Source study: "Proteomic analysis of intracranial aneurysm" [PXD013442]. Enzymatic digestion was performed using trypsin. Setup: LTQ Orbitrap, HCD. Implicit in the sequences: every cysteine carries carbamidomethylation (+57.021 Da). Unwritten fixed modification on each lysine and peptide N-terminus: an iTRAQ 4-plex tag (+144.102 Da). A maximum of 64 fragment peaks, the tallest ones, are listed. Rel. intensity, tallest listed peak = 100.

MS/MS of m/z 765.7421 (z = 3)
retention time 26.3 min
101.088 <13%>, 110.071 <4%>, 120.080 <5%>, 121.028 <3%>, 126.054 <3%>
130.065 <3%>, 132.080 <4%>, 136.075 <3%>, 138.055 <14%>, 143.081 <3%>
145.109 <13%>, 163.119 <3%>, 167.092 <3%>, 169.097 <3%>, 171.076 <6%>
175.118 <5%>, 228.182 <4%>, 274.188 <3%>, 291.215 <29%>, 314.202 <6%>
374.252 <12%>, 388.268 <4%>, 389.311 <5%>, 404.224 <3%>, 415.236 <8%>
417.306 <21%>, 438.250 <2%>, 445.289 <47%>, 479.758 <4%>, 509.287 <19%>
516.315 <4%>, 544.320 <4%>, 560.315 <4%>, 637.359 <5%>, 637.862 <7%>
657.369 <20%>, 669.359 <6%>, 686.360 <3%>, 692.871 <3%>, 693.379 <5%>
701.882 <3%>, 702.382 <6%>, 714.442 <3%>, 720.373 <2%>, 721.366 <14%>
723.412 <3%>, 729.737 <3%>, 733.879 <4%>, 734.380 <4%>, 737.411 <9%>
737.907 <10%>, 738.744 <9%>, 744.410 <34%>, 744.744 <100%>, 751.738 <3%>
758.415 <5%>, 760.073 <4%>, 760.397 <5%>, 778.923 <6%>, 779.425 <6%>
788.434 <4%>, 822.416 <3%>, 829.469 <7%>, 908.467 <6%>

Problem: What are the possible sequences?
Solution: KPAEDEWGKTPDAM(+15.99)K (confidence 99%)

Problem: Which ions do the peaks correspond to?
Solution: 445.289: y3-CH4SO | 744.410: p-CH4SO³⁺ | 291.215: y1 | 417.306: b1 | 657.369: y5-CH4SO | 509.287: y3 | 721.366: y5 | 145.109: intact tag | 374.252: y2-CH4SO | 737.907: b9²⁺ 13C | 737.411: b9²⁺ | 415.236: b5²⁺ | 637.862: y9-CH4SO²⁺ 13C | 829.469: b5 | 779.425: b10-NH3²⁺ | 669.359: y9²⁺ | 778.923: b10-H2O²⁺ | 758.415: y6-CH4SO | 637.359: y9-CH4SO²⁺ | 389.311: a1 | 734.380: y10²⁺ 13C | 560.315: y4-CH4SO | 760.073: p-NH3³⁺ | 733.879: y10²⁺ | 479.758: b6²⁺ | 822.416: y6 | 714.442: b4 | 701.882: y10-CH4SO²⁺ | 274.188: y1-NH3 | 438.250: y2

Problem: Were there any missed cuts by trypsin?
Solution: Count: 1. Location: after K9.

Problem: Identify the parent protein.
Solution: Ferritin light chain (FTL, P02792), residues 84 to 98.

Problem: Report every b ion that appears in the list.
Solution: b1, b4, b5, b6 and b9.

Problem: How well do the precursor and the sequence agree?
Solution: m/z calculated: 765.7427. Resulting error: -0.8 ppm.